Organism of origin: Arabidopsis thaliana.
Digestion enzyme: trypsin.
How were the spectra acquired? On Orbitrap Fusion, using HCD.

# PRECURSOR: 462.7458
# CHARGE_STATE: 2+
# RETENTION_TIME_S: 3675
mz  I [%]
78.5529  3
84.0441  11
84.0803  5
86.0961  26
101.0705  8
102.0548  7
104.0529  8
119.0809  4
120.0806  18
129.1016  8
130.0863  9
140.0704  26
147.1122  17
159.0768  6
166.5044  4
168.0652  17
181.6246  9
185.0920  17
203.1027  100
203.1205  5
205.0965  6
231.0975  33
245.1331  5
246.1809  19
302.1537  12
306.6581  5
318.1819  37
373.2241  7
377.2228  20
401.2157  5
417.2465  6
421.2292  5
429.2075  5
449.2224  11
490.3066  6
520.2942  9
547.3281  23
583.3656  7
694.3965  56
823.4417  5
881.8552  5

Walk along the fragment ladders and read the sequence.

A neutral mass of 923.477 Da follows from the precursor at m/z 462.7458 with charge 2+.

y series read C-terminus first; origin at water plus a proton (19.018):
y1 147.1122: +128.0944 = K
y2 246.1809: +99.0687 = V
y3 377.2228: +131.0419 = M
y4 490.3066: +113.0838 = L/I
y5 547.3281: +57.0215 = G
y6 694.3965: +147.0684 = F
y7 823.4417: +129.0452 = E
Delta (MH+ - last y): 101.04 = T

So the match is TEFGLMVK, and its mass works out to 923.479 Da. Telling L from I takes more than these masses.

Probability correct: 0.99
Ion assignments: 84.0441 E-H2O immonium | 84.0803 K-NH3 immonium | 86.0961 L/I immonium | 102.0548 E immonium | 104.0529 M immonium | 120.0806 F immonium | 129.1016 y1-H2O | 130.0863 y1-NH3 | 147.1122 y1 | 203.1027 a2 | 205.0965 internal FG | 231.0975 b2 | 245.1331 internal LM | 246.1809 y2 | 302.1537 internal GLM | 318.1819 internal FGL | 377.2228 y3 | 449.2224 internal FGLM | 490.3066 y4 | 547.3281 y5 | 694.3965 y6 | 823.4417 y7